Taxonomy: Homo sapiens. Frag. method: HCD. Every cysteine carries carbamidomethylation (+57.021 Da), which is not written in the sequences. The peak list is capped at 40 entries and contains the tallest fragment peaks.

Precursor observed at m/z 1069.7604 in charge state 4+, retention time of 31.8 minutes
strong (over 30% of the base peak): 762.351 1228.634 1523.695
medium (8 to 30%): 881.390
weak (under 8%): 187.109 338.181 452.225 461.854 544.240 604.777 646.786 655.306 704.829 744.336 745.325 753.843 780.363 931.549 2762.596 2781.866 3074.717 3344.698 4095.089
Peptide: (carb)-GEHCDFTILRNMLIRTHMQDLKDVTNNVHYENYR
Estimated confidence: 60%
Interpreted peaks:
y2: 338.181
y3: 452.225
y9++: 604.777
y10-NH3++: 646.786
y10++: 655.306
y11++: 704.829
y5: 744.336
y12-NH3++: 753.843
y12++: 762.351
y6: 881.390
y12: 1523.695